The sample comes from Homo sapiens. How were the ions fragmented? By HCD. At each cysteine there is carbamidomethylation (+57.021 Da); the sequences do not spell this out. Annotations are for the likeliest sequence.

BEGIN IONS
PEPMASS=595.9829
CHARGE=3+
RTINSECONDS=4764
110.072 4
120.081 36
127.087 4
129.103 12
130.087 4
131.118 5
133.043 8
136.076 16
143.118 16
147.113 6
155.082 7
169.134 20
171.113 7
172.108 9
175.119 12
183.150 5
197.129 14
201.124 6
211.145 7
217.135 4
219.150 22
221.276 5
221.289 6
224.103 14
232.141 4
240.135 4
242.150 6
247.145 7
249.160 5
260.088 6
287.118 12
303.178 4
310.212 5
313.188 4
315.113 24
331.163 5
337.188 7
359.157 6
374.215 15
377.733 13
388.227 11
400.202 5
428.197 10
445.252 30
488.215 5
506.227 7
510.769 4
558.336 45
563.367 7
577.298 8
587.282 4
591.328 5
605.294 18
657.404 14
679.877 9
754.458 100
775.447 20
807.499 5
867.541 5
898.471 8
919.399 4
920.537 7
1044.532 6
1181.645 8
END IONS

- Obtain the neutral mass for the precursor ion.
  With 1.00728 as the proton mass, (m/z − 1.00728) × 3 = 1784.927 Da.

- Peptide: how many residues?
  It contains 18 residues.

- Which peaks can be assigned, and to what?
  175.119 -> y1 +R, 232.141 -> y2 +G, 303.178 -> y3 +A, 374.215 -> y4 +A, 445.252 -> y5 +A, 558.336 -> y6 +L, 657.404 -> y7 +V, 754.458 -> y8 +P, 377.733 -> y8²⁺, 867.541 -> y9 +L, 1181.645 -> y12 +PGC, 591.328 -> y12²⁺, 247.145 -> b2 +FV, 506.227 -> b5 +SDG, 605.294 -> b6 +V, 919.399 -> b9 +PGC, 488.215 -> b5-H2O, 587.282 -> b6-H2O, 219.150 -> a2, 577.298 -> a6, 127.087 -> int(PG-CO), 155.082 -> int(PG), 169.134 -> int(VP-CO), 183.150 -> int(LP-CO), 197.129 -> int(VP), 211.145 -> int(LP), 260.088 -> int(SDG), 310.212 -> int(LPV), 315.113 -> int(PGC), 359.157 -> int(VSDG), 428.197 -> int(PGCL), 120.081 -> Imm-F, 133.043 -> Imm-C(cam)

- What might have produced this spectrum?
  1. FVSDGVPGCLPVLAAAGR	very strong, 99%

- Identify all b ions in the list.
  b2, b5, b6 and b9.

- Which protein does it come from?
  Methionine--tRNA ligase, cytoplasmic (MARS1, P56192), residues 4 to 21.